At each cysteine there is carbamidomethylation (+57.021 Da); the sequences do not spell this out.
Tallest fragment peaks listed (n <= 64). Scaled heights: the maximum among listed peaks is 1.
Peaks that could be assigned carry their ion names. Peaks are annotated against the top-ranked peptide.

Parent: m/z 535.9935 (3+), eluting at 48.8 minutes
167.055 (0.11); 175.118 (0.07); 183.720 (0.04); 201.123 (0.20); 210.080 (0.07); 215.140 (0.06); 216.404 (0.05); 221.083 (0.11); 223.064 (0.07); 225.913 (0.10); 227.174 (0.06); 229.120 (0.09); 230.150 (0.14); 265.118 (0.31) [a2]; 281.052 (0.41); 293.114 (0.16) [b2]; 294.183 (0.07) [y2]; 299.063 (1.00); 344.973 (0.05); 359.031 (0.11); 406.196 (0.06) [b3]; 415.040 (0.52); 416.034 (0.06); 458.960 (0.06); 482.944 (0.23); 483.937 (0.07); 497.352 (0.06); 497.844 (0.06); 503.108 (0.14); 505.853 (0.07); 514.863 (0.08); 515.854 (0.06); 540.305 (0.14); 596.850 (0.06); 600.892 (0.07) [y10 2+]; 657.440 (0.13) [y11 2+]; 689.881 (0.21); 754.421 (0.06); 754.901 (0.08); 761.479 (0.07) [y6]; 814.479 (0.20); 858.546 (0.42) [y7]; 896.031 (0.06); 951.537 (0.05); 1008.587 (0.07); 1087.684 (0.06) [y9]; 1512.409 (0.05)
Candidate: YELLTKPLIQLFK
Estimated probability: 0.99
Modified residues: none; Chemical formula: C79H128N16O19; Theoretical neutral mass: 1604.9542 Da; Precursor error: +2.8 ppm; Matched intensity: 21%

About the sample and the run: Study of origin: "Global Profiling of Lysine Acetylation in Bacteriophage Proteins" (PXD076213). Proteolysis was carried out with trypsin. Peptides were fragmented with HCD and the spectra were recorded on Q Exactive HF.